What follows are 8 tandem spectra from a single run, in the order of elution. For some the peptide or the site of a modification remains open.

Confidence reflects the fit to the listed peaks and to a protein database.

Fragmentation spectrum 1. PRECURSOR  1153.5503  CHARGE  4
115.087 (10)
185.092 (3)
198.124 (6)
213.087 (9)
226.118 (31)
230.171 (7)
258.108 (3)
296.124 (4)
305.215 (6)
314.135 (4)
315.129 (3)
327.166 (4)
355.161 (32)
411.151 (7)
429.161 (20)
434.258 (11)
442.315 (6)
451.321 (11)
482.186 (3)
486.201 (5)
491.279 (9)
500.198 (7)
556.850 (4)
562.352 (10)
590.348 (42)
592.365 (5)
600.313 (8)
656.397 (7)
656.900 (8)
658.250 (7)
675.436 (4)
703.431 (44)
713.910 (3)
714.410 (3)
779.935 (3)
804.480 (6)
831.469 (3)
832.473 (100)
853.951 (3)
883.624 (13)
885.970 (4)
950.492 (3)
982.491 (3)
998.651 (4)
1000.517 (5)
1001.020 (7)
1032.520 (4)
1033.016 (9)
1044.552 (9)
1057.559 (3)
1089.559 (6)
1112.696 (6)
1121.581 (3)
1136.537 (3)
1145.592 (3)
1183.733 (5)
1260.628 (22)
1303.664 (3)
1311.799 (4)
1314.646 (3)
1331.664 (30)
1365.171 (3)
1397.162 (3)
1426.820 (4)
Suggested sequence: [TMTpro]-EGVIEPDTDAPQEMGDENAEITEEM[Oxidation]MDQANDK[TMTpro]K[TMTpro] as its M+3 isotope [0.40] / [TMTpro]-EGVIEPDTDAPQEMGDENAEITEEMM[Oxidation]DQANDK[TMTpro]K[TMTpro] as its M+3 isotope [0.30] / [TMTpro]-EGVIEPDTDAPQEMGDEN[Deamidated]AEITEEM[Oxidation]MDQANDK[TMTpro]K[TMTpro] as its M+2 isotope [0.20] / [TMTpro]-EGVIEPDTDAPQEM[Oxidation]GDENAEITEEMMDQANDK[TMTpro]K[TMTpro] as its M+3 isotope [0.05]
From protein: Hsc70-interacting protein (ST13, P50502) | Precursor neutral mass: 4610.172 Da (M+3 peak)
Peak annotations for the leading candidate:
115.087 (10) "n/a"
185.092 (3) "internal PD-CO"
198.124 (6) "internal PQ-CO"
213.087 (9) "internal PD"
226.118 (31) "internal PQ"
230.171 (7) "n/a"
258.108 (3) "internal QE"
296.124 (4) "internal PDT-H2O"
305.215 (6) "intact tag"
314.135 (4) "internal PDT"
315.129 (3) "internal ENA"
327.166 (4) "n/a"
355.161 (32) "internal PQE"
411.151 (7) "n/a"
429.161 (20) "internal PDTD"
434.258 (11) "b1"
442.315 (6) "y2²⁺"
451.321 (11) "y1"
482.186 (3) "n/a"
486.201 (5) "internal PQEM"
491.279 (9) "b2"
500.198 (7) "internal PDTDA"
556.850 (4) "y4²⁺"
562.352 (10) "a3"
590.348 (42) "b3"
592.365 (5) "y5²⁺"
600.313 (8) "n/a"
656.397 (7) "y6²⁺"
656.900 (8) "y6²⁺+i"
658.250 (7) "internal PQEMGD"
675.436 (4) "a4"
703.431 (44) "b4"
713.910 (3) "y7²⁺"
714.410 (3) "y7²⁺+i"
779.935 (3) "n/a"
804.480 (6) "a5"
831.469 (3) "n/a"
832.473 (100) "b5"
853.951 (3) "n/a"
883.624 (13) "y2"
885.970 (4) "n/a"
950.492 (3) "n/a"
982.491 (3) "n/a"
998.651 (4) "y3"
1000.517 (5) "y12-CH4SO²⁺"
1001.020 (7) "y12-CH4SO²⁺+i"
1032.520 (4) "y12²⁺"
1033.016 (9) "y12²⁺+i"
1044.552 (9) "b7"
1057.559 (3) "n/a"
1089.559 (6) "n/a"
1112.696 (6) "y4"
1121.581 (3) "n/a"
1136.537 (3) "n/a"
1145.592 (3) "b8"
1183.733 (5) "y5"
1260.628 (22) "b9"
1303.664 (3) "a10"
1311.799 (4) "y6"
1314.646 (3) "n/a"
1331.664 (30) "b10"
1365.171 (3) "n/a"
1397.162 (3) "n/a"
1426.820 (4) "y7"

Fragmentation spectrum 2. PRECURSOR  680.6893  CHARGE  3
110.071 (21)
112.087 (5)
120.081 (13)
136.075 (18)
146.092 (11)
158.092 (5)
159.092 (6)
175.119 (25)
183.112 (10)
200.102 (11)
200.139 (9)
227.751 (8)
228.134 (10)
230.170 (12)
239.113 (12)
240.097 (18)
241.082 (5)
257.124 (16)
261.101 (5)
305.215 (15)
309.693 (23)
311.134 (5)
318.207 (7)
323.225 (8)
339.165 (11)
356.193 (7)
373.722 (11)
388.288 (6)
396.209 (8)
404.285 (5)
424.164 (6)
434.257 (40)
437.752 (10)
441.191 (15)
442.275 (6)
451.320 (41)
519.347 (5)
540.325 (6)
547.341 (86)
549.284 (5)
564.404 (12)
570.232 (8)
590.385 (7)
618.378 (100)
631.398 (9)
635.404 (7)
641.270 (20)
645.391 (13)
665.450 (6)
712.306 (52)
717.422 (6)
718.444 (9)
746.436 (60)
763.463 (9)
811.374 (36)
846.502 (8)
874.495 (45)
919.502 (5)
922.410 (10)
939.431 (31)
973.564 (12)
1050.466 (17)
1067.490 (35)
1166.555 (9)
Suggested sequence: [TMTpro]-ELAQQVQQVAAEYCR [0.99]
Intensity explained: 69% | From protein: Probable ATP-dependent RNA helicase DDX5 (DDX5, P17844) | Precursor neutral mass: 2039.046 Da | Residues whose order the peaks leave open: Y13-C14
Peak annotations:
110.071 (21) "n/a"
112.087 (5) "immonium R-NH3"
120.081 (13) "n/a"
136.075 (18) "immonium Y"
146.092 (11) "n/a"
158.092 (5) "y1-NH3"
159.092 (6) "n/a"
175.119 (25) "y1"
183.112 (10) "n/a"
200.102 (11) "internal AQ"
200.139 (9) "internal QV-CO"
227.751 (8) "n/a"
228.134 (10) "internal QV"
230.170 (12) "n/a"
239.113 (12) "n/a"
240.097 (18) "n/a"
241.082 (5) "n/a"
257.124 (16) "internal QQ"
261.101 (5) "y2-NH3"
305.215 (15) "intact tag"
309.693 (23) "n/a"
311.134 (5) "n/a"
318.207 (7) "n/a"
323.225 (8) "n/a"
339.165 (11) "n/a"
356.193 (7) "internal QQV"
373.722 (11) "n/a"
388.288 (6) "n/a"
396.209 (8) "n/a"
404.285 (5) "n/a"
424.164 (6) "y3-NH3"
434.257 (40) "b1"
437.752 (10) "n/a"
441.191 (15) "y3"
442.275 (6) "n/a"
451.320 (41) "n/a"
519.347 (5) "a2"
540.325 (6) "n/a"
547.341 (86) "b2"
549.284 (5) "n/a"
564.404 (12) "n/a"
570.232 (8) "y4"
590.385 (7) "a3"
618.378 (100) "b3"
631.398 (9) "n/a"
635.404 (7) "n/a"
641.270 (20) "y5"
645.391 (13) "n/a"
665.450 (6) "n/a"
712.306 (52) "y6"
717.422 (6) "n/a"
718.444 (9) "a4"
746.436 (60) "b4"
763.463 (9) "n/a"
811.374 (36) "y7"
846.502 (8) "a5"
874.495 (45) "b5"
919.502 (5) "n/a"
922.410 (10) "y8-NH3"
939.431 (31) "y8"
973.564 (12) "b6"
1050.466 (17) "y9-NH3"
1067.490 (35) "y9"
1166.555 (9) "y10"

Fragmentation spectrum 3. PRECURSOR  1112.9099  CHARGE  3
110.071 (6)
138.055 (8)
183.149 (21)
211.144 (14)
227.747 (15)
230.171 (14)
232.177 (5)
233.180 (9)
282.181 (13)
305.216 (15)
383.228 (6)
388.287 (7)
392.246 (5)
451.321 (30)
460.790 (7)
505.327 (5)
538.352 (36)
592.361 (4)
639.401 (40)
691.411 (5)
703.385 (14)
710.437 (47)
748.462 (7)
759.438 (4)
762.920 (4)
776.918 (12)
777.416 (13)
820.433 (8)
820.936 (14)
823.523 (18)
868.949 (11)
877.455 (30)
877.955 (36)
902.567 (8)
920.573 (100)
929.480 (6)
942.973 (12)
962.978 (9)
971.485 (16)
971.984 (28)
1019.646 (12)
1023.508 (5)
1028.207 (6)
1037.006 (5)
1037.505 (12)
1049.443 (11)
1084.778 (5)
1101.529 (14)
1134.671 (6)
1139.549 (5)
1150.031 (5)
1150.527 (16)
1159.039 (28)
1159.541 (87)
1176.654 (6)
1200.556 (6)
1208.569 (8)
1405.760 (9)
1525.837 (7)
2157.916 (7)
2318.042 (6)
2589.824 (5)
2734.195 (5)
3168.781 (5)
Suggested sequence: [TMTpro]-SLSRPTTETQFSNMGMEDVPLATSK[TMTpro] as its M+1 isotope [0.99]
Intensity explained: 84% | From protein: Spermatogenesis-associated serine-rich protein 2 (SPATS2, Q86XZ4) | Precursor neutral mass: 3335.708 Da (M+1 peak) | Residues whose order the peaks leave open: P5-E8, T9-Q10
Peak annotations:
110.071 (6) "n/a"
138.055 (8) "n/a"
183.149 (21) "internal PL-CO"
211.144 (14) "internal PL"
227.747 (15) "n/a"
230.171 (14) "n/a"
232.177 (5) "n/a"
233.180 (9) "n/a"
282.181 (13) "internal PLA"
305.216 (15) "intact tag"
383.228 (6) "internal PLAT"
388.287 (7) "n/a"
392.246 (5) "b1"
451.321 (30) "y1"
460.790 (7) "y6²⁺"
505.327 (5) "b2"
538.352 (36) "y2"
592.361 (4) "b3"
639.401 (40) "y3"
691.411 (5) "n/a"
703.385 (14) "b10²⁺"
710.437 (47) "y4"
748.462 (7) "b4"
759.438 (4) "n/a"
762.920 (4) "n/a"
776.918 (12) "b11²⁺"
777.416 (13) "b11²⁺+i"
820.433 (8) "b12²⁺"
820.936 (14) "b12²⁺+i"
823.523 (18) "y5"
868.949 (11) "b13-NH3²⁺"
877.455 (30) "b13²⁺"
877.955 (36) "b13²⁺+i"
902.567 (8) "y6-H2O"
920.573 (100) "y6"
929.480 (6) "n/a"
942.973 (12) "b14²⁺"
962.978 (9) "b15-NH3²⁺"
971.485 (16) "b15²⁺"
971.984 (28) "b15²⁺+i"
1019.646 (12) "y7"
1023.508 (5) "n/a"
1028.207 (6) "n/a"
1037.006 (5) "b16²⁺"
1037.505 (12) "b16²⁺+i"
1049.443 (11) "n/a"
1084.778 (5) "n/a"
1101.529 (14) "b17²⁺"
1134.671 (6) "y8"
1139.549 (5) "n/a"
1150.031 (5) "b18-H2O²⁺"
1150.527 (16) "b18-NH3²⁺"
1159.039 (28) "b18²⁺"
1159.541 (87) "b18²⁺+i"
1176.654 (6) "b8"
1200.556 (6) "n/a"
1208.569 (8) "b19²⁺"
1405.760 (9) "b10"
1525.837 (7) "n/a"
2157.916 (7) "n/a"
2318.042 (6) "n/a"
2589.824 (5) "n/a"
2734.195 (5) "n/a"
3168.781 (5) "n/a"

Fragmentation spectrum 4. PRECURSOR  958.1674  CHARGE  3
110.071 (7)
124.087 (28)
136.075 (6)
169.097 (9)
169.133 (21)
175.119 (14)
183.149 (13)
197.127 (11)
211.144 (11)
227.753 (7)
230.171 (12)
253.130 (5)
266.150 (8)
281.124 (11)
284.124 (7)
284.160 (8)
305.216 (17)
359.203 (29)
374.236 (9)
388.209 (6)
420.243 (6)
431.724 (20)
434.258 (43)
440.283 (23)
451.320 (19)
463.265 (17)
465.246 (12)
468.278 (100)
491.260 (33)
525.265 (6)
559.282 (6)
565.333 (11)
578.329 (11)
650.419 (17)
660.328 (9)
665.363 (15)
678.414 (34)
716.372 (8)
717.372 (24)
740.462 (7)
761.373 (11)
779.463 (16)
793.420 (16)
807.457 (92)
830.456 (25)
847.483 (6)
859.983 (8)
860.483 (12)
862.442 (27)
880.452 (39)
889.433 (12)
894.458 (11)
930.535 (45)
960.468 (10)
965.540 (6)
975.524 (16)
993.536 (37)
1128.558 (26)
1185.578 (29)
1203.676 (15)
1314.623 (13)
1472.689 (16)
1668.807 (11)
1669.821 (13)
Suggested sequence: [TMTpro]-C[Carbamidomethyl]LSQSLPLPVSAEGPAAQTTAEPSR as its M+1 isotope [0.99]
Intensity explained: 38% | From protein: PAS domain-containing serine/threonine-protein kinase (PASK, Q96RG2) | Precursor neutral mass: 2871.480 Da (M+1 peak) | Residues whose order the peaks leave open: P7-L8, P9-V10, S11-A12, P15-A16, A21-E22, P23-S24
Peak annotations:
110.071 (7) "n/a"
124.087 (28) "n/a"
136.075 (6) "n/a"
169.097 (9) "n/a"
169.133 (21) "n/a"
175.119 (14) "y1"
183.149 (13) "n/a"
197.127 (11) "n/a"
211.144 (11) "n/a"
227.753 (7) "n/a"
230.171 (12) "n/a"
253.130 (5) "n/a"
266.150 (8) "internal PVS-H2O"
281.124 (11) "n/a"
284.124 (7) "internal EGP"
284.160 (8) "internal PVS"
305.216 (17) "intact tag"
359.203 (29) "y3"
374.236 (9) "n/a"
388.209 (6) "n/a"
420.243 (6) "n/a"
431.724 (20) "n/a"
434.258 (43) "n/a"
440.283 (23) "n/a"
451.320 (19) "n/a"
463.265 (17) "n/a"
465.246 (12) "b1"
468.278 (100) "n/a"
491.260 (33) "n/a"
525.265 (6) "n/a"
559.282 (6) "y5"
565.333 (11) "internal PLPVSA"
578.329 (11) "b2"
650.419 (17) "n/a"
660.328 (9) "y6"
665.363 (15) "b3"
678.414 (34) "n/a"
716.372 (8) "n/a"
717.372 (24) "n/a"
740.462 (7) "n/a"
761.373 (11) "y7"
779.463 (16) "n/a"
793.420 (16) "b4"
807.457 (92) "n/a"
830.456 (25) "n/a"
847.483 (6) "n/a"
859.983 (8) "n/a"
860.483 (12) "n/a"
862.442 (27) "b5-H2O"
880.452 (39) "b5"
889.433 (12) "y8"
894.458 (11) "n/a"
930.535 (45) "n/a"
960.468 (10) "y9"
965.540 (6) "a6"
975.524 (16) "b6-H2O"
993.536 (37) "b6"
1128.558 (26) "y11"
1185.578 (29) "y12"
1203.676 (15) "b8"
1314.623 (13) "y13"
1472.689 (16) "y15"
1668.807 (11) "y17"
1669.821 (13) "y17+i"

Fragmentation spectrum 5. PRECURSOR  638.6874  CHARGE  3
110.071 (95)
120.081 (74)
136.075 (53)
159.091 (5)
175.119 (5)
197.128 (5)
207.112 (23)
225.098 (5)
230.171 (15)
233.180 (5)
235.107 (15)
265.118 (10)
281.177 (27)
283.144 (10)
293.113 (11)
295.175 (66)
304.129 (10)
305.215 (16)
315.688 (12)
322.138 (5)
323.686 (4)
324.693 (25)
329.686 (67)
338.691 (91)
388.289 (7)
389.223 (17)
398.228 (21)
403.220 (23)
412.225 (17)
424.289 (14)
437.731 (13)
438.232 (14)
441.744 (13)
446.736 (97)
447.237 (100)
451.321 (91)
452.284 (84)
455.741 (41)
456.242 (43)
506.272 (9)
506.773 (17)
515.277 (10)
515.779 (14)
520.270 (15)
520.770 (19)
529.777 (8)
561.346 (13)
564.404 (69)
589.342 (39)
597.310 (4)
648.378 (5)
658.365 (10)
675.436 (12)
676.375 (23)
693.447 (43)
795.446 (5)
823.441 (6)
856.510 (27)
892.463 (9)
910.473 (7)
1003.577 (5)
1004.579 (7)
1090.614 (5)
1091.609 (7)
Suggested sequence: [TMTpro]-FHSFSFYELK[TMTpro] as its M+1 isotope [0.99]
Intensity explained: 84% | From protein: Interleukin-1 receptor-associated kinase 4 (IRAK4, Q9NWZ3) | Precursor neutral mass: 1913.040 Da (M+1 peak) | Residues whose order the peaks leave open: none
Peak annotations:
110.071 (95) "immonium H"
120.081 (74) "immonium F"
136.075 (53) "immonium Y"
159.091 (5) "n/a"
175.119 (5) "n/a"
197.128 (5) "n/a"
207.112 (23) "internal SF-CO"
225.098 (5) "internal HS"
230.171 (15) "n/a"
233.180 (5) "n/a"
235.107 (15) "internal SF"
265.118 (10) "internal YE-CO"
281.177 (27) "n/a"
283.144 (10) "n/a"
293.113 (11) "internal YE"
295.175 (66) "b2²⁺"
304.129 (10) "internal SFS-H2O"
305.215 (16) "intact tag"
315.688 (12) "n/a"
322.138 (5) "internal SFS"
323.686 (4) "n/a"
324.693 (25) "n/a"
329.686 (67) "b3-H2O²⁺"
338.691 (91) "b3²⁺"
388.289 (7) "n/a"
389.223 (17) "n/a"
398.228 (21) "n/a"
403.220 (23) "b4-H2O²⁺"
412.225 (17) "b4²⁺"
424.289 (14) "a1"
437.731 (13) "n/a"
438.232 (14) "n/a"
441.744 (13) "n/a"
446.736 (97) "b5-H2O²⁺"
447.237 (100) "b5-H2O²⁺+i"
451.321 (91) "y1"
452.284 (84) "b1"
455.741 (41) "b5²⁺"
456.242 (43) "b5²⁺+i"
506.272 (9) "n/a"
506.773 (17) "n/a"
515.277 (10) "n/a"
515.779 (14) "n/a"
520.270 (15) "b6-H2O²⁺"
520.770 (19) "b6-H2O²⁺+i"
529.777 (8) "n/a"
561.346 (13) "a2"
564.404 (69) "y2"
589.342 (39) "b2"
597.310 (4) "n/a"
648.378 (5) "a3"
658.365 (10) "b3-H2O"
675.436 (12) "y3-H2O"
676.375 (23) "b3"
693.447 (43) "y3"
795.446 (5) "a4"
823.441 (6) "b4"
856.510 (27) "y4"
892.463 (9) "b5-H2O"
910.473 (7) "b5"
1003.577 (5) "y5"
1004.579 (7) "y5+i"
1090.614 (5) "y6"
1091.609 (7) "y6+i"

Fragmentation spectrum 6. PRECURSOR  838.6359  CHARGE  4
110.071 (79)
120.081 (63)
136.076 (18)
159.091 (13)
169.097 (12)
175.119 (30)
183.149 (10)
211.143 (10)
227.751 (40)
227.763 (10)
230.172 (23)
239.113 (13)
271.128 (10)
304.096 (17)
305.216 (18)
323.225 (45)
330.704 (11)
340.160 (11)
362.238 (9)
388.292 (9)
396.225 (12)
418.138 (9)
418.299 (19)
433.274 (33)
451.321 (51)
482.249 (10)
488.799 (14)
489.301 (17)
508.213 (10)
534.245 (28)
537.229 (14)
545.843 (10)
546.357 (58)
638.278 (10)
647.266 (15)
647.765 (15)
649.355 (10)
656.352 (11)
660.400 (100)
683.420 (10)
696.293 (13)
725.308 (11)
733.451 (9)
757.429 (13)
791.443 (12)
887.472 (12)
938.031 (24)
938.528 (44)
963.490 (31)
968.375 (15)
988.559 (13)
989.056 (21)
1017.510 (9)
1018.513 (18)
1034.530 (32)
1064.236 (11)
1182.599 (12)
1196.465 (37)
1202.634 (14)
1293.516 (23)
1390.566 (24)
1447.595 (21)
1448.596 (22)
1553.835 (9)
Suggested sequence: [TMTpro]-GAINMGDAFSPAPAGNQGPPPMMGMN[Deamidated]MNNR as its M+1 isotope [0.85]
Intensity explained: 48% | From protein: Paraspeckle component 1 (PSPC1, Q8WXF1) | Precursor neutral mass: 3350.514 Da (M+1 peak) | Residues whose order the peaks leave open: G6-D7, F9-Q17, P21-M22, M23-N26, M27-N29
Peak annotations:
110.071 (79) "n/a"
120.081 (63) "immonium F"
136.076 (18) "n/a"
159.091 (13) "n/a"
169.097 (12) "n/a"
175.119 (30) "y1"
183.149 (10) "n/a"
211.143 (10) "n/a"
227.751 (40) "n/a"
227.763 (10) "n/a"
230.172 (23) "n/a"
239.113 (13) "n/a"
271.128 (10) "n/a"
304.096 (17) "internal MGD"
305.216 (18) "intact tag"
323.225 (45) "n/a"
330.704 (11) "n/a"
340.160 (11) "internal PAGN"
362.238 (9) "b1"
388.292 (9) "n/a"
396.225 (12) "n/a"
418.138 (9) "internal NMGD"
418.299 (19) "n/a"
433.274 (33) "b2"
451.321 (51) "n/a"
482.249 (10) "n/a"
488.799 (14) "n/a"
489.301 (17) "n/a"
508.213 (10) "n/a"
534.245 (28) "y4"
537.229 (14) "n/a"
545.843 (10) "n/a"
546.357 (58) "b3"
638.278 (10) "n/a"
647.266 (15) "y11²⁺"
647.765 (15) "y11²⁺+i"
649.355 (10) "n/a"
656.352 (11) "n/a"
660.400 (100) "b4"
683.420 (10) "n/a"
696.293 (13) "n/a"
725.308 (11) "n/a"
733.451 (9) "n/a"
757.429 (13) "n/a"
791.443 (12) "b5"
887.472 (12) "n/a"
938.031 (24) "n/a"
938.528 (44) "n/a"
963.490 (31) "b7"
968.375 (15) "y8"
988.559 (13) "n/a"
989.056 (21) "n/a"
1017.510 (9) "b8-NH3"
1018.513 (18) "b8-NH3+i"
1034.530 (32) "b8"
1064.236 (11) "n/a"
1182.599 (12) "n/a"
1196.465 (37) "y10"
1202.634 (14) "n/a"
1293.516 (23) "y11"
1390.566 (24) "y12"
1447.595 (21) "y13"
1448.596 (22) "y13+i"
1553.835 (9) "n/a"

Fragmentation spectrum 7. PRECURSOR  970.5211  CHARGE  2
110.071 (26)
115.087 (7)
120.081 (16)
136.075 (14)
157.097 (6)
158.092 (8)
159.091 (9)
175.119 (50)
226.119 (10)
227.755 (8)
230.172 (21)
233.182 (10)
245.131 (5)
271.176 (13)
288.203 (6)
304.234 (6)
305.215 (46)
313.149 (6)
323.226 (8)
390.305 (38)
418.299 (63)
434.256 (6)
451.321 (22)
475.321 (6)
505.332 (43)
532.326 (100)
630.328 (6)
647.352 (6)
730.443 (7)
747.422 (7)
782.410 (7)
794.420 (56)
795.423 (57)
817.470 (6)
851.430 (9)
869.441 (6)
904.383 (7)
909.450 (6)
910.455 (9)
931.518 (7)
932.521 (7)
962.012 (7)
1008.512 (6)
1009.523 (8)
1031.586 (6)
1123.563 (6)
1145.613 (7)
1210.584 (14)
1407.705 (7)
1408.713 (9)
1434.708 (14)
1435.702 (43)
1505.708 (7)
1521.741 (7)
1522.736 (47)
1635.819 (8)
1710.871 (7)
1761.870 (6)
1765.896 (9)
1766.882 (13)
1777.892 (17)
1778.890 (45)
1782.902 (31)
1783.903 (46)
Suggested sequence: [TMTpro]-ISPQSNVDFDLMLR as its M+1 isotope [0.99]
Intensity explained: 64% | From protein: Methyltransferase-like 26 (METTL26, Q96S19) | Precursor neutral mass: 1939.028 Da (M+1 peak) | Residues whose order the peaks leave open: P3-Q4, L11-M12
Peak annotations:
110.071 (26) "n/a"
115.087 (7) "n/a"
120.081 (16) "immonium F"
136.075 (14) "n/a"
157.097 (6) "n/a"
158.092 (8) "y1-NH3"
159.091 (9) "n/a"
175.119 (50) "y1"
226.119 (10) "internal PQ"
227.755 (8) "n/a"
230.172 (21) "n/a"
233.182 (10) "n/a"
245.131 (5) "internal LM"
271.176 (13) "y2-NH3"
288.203 (6) "y2"
304.234 (6) "n/a"
305.215 (46) "intact tag"
313.149 (6) "internal SPQ"
323.226 (8) "n/a"
390.305 (38) "a1"
418.299 (63) "b1"
434.256 (6) "n/a"
451.321 (22) "n/a"
475.321 (6) "n/a"
505.332 (43) "b2"
532.326 (100) "y4"
630.328 (6) "y5-NH3"
647.352 (6) "y5"
730.443 (7) "b4"
747.422 (7) "n/a"
782.410 (7) "n/a"
794.420 (56) "y6"
795.423 (57) "y6+i"
817.470 (6) "b5"
851.430 (9) "n/a"
869.441 (6) "n/a"
904.383 (7) "n/a"
909.450 (6) "y7"
910.455 (9) "y7+i"
931.518 (7) "b6"
932.521 (7) "b6+i"
962.012 (7) "n/a"
1008.512 (6) "y8"
1009.523 (8) "y8+i"
1031.586 (6) "n/a"
1123.563 (6) "n/a"
1145.613 (7) "b8"
1210.584 (14) "n/a"
1407.705 (7) "b10"
1408.713 (9) "b10+i"
1434.708 (14) "y12"
1435.702 (43) "y12+i"
1505.708 (7) "n/a"
1521.741 (7) "y13"
1522.736 (47) "y13+i"
1635.819 (8) "n/a"
1710.871 (7) "n/a"
1761.870 (6) "n/a"
1765.896 (9) "n/a"
1766.882 (13) "n/a"
1777.892 (17) "n/a"
1778.890 (45) "n/a"
1782.902 (31) "n/a"
1783.903 (46) "n/a"

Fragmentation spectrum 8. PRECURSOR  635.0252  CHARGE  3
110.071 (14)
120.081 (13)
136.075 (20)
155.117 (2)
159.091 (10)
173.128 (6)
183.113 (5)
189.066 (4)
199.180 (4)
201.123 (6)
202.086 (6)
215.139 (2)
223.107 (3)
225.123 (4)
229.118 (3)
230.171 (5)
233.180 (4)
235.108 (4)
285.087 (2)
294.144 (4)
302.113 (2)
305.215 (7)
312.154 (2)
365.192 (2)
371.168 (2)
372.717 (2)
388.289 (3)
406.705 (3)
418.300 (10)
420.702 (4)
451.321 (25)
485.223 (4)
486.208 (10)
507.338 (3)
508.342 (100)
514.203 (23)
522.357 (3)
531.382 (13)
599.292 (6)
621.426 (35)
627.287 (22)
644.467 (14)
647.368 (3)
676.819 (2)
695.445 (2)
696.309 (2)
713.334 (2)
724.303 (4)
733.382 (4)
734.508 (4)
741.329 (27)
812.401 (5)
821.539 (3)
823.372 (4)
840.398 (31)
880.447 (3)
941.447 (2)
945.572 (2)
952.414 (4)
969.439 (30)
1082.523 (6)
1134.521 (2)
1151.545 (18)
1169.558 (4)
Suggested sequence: DFNHINVELSLLGK[TMTpro] [0.99]
Intensity explained: 74% | From protein: Large ribosomal subunit protein uL6 (RPL9, P32969) | Precursor neutral mass: 1902.054 Da | Residues whose order the peaks leave open: D1-H4
Peak annotations:
110.071 (14) "immonium H"
120.081 (13) "immonium F"
136.075 (20) "n/a"
155.117 (2) "n/a"
159.091 (10) "n/a"
173.128 (6) "internal LS-CO"
183.113 (5) "internal LS-H2O"
189.066 (4) "n/a"
199.180 (4) "n/a"
201.123 (6) "internal LS"
202.086 (6) "n/a"
215.139 (2) "n/a"
223.107 (3) "n/a"
225.123 (4) "n/a"
229.118 (3) "internal VE"
230.171 (5) "n/a"
233.180 (4) "n/a"
235.108 (4) "a2"
285.087 (2) "n/a"
294.144 (4) "n/a"
302.113 (2) "n/a"
305.215 (7) "intact tag"
312.154 (2) "n/a"
365.192 (2) "internal NHI"
371.168 (2) "b6²⁺"
372.717 (2) "n/a"
388.289 (3) "n/a"
406.705 (3) "n/a"
418.300 (10) "n/a"
420.702 (4) "b7²⁺"
451.321 (25) "y1"
485.223 (4) "b8²⁺"
486.208 (10) "a4"
507.338 (3) "n/a"
508.342 (100) "y2"
514.203 (23) "b4"
522.357 (3) "n/a"
531.382 (13) "n/a"
599.292 (6) "a5"
621.426 (35) "y3"
627.287 (22) "b5"
644.467 (14) "n/a"
647.368 (3) "n/a"
676.819 (2) "n/a"
695.445 (2) "n/a"
696.309 (2) "n/a"
713.334 (2) "a6"
724.303 (4) "b6-NH3"
733.382 (4) "n/a"
734.508 (4) "y4"
741.329 (27) "b6"
812.401 (5) "a7"
821.539 (3) "y5"
823.372 (4) "b7-NH3"
840.398 (31) "b7"
880.447 (3) "n/a"
941.447 (2) "a8"
945.572 (2) "n/a"
952.414 (4) "b8-NH3"
969.439 (30) "b8"
1082.523 (6) "b9"
1134.521 (2) "n/a"
1151.545 (18) "b10-H2O"
1169.558 (4) "b10"

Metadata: The sample was prepared from Homo sapiens. Proteolytic enzyme: trypsin. Ions fragmented via HCD.